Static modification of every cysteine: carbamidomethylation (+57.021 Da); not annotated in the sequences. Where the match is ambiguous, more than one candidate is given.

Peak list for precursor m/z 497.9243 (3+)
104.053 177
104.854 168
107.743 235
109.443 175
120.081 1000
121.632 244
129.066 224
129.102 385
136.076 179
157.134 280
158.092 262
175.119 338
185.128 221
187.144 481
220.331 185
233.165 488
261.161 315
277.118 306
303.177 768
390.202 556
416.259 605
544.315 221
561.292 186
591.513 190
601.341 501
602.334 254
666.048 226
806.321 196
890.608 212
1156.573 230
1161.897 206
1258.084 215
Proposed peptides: {"IFELMEQGQIAGR": "99%"}
PTMs: none
Intensity explained: 61%
Bonds covered: 7 of 12
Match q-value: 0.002
Species: Aspergillus brasiliensis
Precursor neutral mass: 1490.751 Da
Fragment ions:
104.053 177 <immonium M>
104.854 168 <?>
107.743 235 <?>
109.443 175 <?>
120.081 1000 <immonium F>
121.632 244 <?>
129.066 224 <int(AG)>
129.102 385 <?>
136.076 179 <?>
157.134 280 <int(IA-CO)>
158.092 262 <y(1)-NH3>
175.119 338 <y(1)>
185.128 221 <int(IA)>
187.144 481 <?>
220.331 185 <?>
233.165 488 <a(2)>
261.161 315 <b(2)>
277.118 306 <int(FE)>
303.177 768 <y(3)>
390.202 556 <b(3)>
416.259 605 <y(4)>
544.315 221 <y(5)>
561.292 186 <?>
591.513 190 <?>
601.341 501 <y(6)>
602.334 254 <?>
666.048 226 <?>
806.321 196 <?>
890.608 212 <?>
1156.573 230 <?>
1161.897 206 <?>
1258.084 215 <?>

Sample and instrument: In terms of species, the sample is from Aspergillus brasiliensis CBS 101740. Sample conditions: strain: CBS 101740; material: conidia; treatment: pulsed light; dose: 1.24 J/cm2. Peptides were generated by digestion with trypsin. Spectra from Q Exactive HF.